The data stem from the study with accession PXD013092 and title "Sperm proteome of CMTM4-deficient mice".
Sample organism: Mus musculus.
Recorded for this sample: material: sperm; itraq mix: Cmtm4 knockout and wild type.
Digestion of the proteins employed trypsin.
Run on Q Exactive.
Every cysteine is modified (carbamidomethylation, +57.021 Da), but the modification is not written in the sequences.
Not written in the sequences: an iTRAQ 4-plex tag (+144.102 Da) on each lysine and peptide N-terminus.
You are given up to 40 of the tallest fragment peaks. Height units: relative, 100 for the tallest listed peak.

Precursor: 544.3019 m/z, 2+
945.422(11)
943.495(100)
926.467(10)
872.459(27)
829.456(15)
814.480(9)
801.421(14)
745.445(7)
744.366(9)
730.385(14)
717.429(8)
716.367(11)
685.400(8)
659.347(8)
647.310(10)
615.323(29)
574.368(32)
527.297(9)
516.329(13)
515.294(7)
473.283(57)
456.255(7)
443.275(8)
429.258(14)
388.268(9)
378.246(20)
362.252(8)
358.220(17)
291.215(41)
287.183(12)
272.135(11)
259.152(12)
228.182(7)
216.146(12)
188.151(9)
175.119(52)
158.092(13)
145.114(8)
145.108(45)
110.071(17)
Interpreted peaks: y1 (175.119), y4 (473.283), y6 (659.347), y7 (730.385), y8 (801.421), y9 (872.459), b1 (216.146), b2 (287.183), b3 (358.220), b4 (429.258), b6 (615.323), y1-NH3 (158.092), y2-NH3 (272.135), y4-NH3 (456.255), a1 (188.151), tag ion (145.108)
Top candidate: AAAAADLANR
Assignment confidence: 99%
Mods: only the fixed ones | Chemical formula: C42[13C]3H78N15[15N]O15 | Intensity explained: 47% | Bond coverage: 6 of 9 | Protein match: ATP-dependent clpX-like chaperone, mitochondrial (Clpx, Q9JHS4) | Precursor neutral mass: 1086.589 Da | Residues the ladder does not order: A5-D6, L7-N9